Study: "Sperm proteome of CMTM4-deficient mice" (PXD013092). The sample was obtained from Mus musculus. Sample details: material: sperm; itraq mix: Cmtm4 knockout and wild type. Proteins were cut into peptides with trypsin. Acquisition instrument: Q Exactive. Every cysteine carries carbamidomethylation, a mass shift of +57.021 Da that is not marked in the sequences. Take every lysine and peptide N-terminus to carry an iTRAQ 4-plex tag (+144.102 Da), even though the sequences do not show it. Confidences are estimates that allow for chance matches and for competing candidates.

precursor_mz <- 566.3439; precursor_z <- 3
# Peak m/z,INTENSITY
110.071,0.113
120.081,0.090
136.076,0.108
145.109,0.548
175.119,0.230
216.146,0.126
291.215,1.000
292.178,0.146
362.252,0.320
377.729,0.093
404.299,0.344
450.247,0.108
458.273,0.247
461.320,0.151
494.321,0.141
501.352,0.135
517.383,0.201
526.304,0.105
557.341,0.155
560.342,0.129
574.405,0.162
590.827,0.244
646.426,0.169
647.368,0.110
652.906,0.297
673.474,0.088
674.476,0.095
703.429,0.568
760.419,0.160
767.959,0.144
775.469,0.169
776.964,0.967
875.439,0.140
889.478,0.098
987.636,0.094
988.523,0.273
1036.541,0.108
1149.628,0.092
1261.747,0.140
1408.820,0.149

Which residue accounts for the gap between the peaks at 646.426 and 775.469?
Taking the difference yields 129.043, in agreement with glutamate (E), residue mass 129.043.

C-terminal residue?
Lysine, i.e. K.

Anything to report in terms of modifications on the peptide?
No, none.

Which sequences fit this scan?
FTGLSKEELLK
Confidence: confident, 99%

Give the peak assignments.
{"y1": 291.215, "y10^2+": 703.429, "intact tag": 145.109, "y2": 404.299, "y9^2+": 652.906, "b8^2+": 590.827, "y3": 517.383, "y4": 646.426, "y5": 775.469, "b1": 292.178, "parent-H2O^3+": 560.342, "b9^2+": 647.368, "b3": 450.247, "b7^2+": 526.304, "imm. F": 120.081}

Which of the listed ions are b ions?
b1, b3, b7, b8 and b9.